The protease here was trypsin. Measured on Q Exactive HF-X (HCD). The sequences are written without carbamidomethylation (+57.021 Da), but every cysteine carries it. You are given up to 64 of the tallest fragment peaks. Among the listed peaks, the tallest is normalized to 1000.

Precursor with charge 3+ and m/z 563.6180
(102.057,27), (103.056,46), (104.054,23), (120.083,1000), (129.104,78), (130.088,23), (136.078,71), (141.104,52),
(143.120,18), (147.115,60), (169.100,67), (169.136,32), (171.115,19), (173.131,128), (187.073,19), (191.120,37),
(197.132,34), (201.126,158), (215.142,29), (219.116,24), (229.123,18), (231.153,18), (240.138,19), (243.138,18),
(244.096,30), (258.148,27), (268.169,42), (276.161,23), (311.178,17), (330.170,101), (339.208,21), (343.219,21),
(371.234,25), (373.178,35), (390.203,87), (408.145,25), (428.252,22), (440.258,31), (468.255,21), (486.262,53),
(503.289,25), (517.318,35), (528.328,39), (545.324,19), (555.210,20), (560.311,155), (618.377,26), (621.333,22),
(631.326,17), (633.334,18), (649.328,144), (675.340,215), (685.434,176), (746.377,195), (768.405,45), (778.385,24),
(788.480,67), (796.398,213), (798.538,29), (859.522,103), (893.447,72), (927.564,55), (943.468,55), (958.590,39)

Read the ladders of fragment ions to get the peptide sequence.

The 3+ precursor at m/z 563.6180 corresponds to a neutral mass of 1687.832 Da.

y ions read from the C-terminal end; the starting point is water plus a proton (19.018):
y1 147.115: +128.097 = K
y2 276.161: +129.046 = E
y3 390.203: +114.042 = N
y4 503.289: +113.086 = L/I
y5 560.311: +57.022 = G
y6 675.340: +115.029 = D
y7 746.377: +71.037 = A
y8 893.447: +147.070 = F
Delta (MH+ - last y): 795.39 = a gap, not read here

Take a proton (1.007) as the start and read the b series from the N-terminus:
b 371.234: +370.227 = a gap, not read here
b 486.262: +115.028 = D
b 649.328: +163.066 = Y
b 796.398: +147.070 = F
b 943.468: +147.070 = F

That gives [370.227 Da]DYFFADGLNEK; these steps do not settle the rest. L stands for leucine or isoleucine, which have the same mass.

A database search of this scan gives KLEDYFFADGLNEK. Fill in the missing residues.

- KLE: calculated 370.222, observed 370.227
Whole peptide: calculated 1687.809 Da, measured 1687.832.

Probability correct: 99%
Peaks accounted for:
147.115 y1
276.161 y2
390.203 y3
503.289 y4
560.311 y5
675.340 y6
746.377 y7
893.447 y8
371.234 b3
486.262 b4
649.328 b5
796.398 b6
943.468 b7
129.104 y1-H2O
130.088 y1-NH3
258.148 y2-H2O
373.178 y3-NH3
468.255 b4-H2O
778.385 b6-H2O
621.333 a5
768.405 a6
143.120 GL-CO internal
171.115 GL internal
187.073 AD internal
191.120 FA-CO internal
215.142 LE-CO internal
219.116 FA internal
243.138 LE internal
244.096 NE internal
408.145 EDY internal
102.057 imm(E)
120.083 imm(F)
136.078 imm(Y)